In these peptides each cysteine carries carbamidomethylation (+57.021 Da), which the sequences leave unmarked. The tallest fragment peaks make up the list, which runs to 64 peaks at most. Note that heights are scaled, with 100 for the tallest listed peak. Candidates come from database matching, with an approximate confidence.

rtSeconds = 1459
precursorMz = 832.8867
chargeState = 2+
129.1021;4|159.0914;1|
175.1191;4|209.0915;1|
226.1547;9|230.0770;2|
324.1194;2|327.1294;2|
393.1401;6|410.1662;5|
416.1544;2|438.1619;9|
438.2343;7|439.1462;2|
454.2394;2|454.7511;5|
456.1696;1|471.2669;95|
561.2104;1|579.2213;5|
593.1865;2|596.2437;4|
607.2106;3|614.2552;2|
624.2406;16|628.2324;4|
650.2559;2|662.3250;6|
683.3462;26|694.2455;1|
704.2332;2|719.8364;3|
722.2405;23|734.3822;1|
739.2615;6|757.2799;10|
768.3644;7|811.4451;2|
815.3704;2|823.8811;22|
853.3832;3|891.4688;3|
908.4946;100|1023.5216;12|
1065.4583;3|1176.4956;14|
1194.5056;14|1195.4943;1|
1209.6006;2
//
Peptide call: EPDNWDPKPDPQAR, probability 0.99
Chemical formula: C72H105N21O25; Bonds covered: 10 of 13; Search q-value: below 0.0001; Protein's organism: Sordaria macrospora; Precursor neutral mass: 1663.759 Da
Assignments:
159.09 imm W
175.12 y1
209.09 b2-18
226.15 int PK
230.08 int DN
324.12 b3-18
327.13 int PDN
416.15 int DNW
438.16 b4-18
438.23 int DPKP
439.15 b4-17
454.24 y4-17
454.75 y8^2+
456.17 b4
471.27 y4
624.24 b5-18
628.23 int PDNWD
662.33 y11^2+
683.35 y6
719.84 y12^2+
739.26 b6-18
757.28 b6
768.36 y13^2+
811.45 y7
823.88 prec-18^2+
891.47 y8-17
908.49 y8
1023.52 y9
1176.50 b10-18
1194.51 b10
1209.60 y10

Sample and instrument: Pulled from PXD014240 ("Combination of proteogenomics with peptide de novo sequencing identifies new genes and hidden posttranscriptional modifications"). Taxonomy: Sordaria macrospora. Enzyme used for proteolysis: trypsin.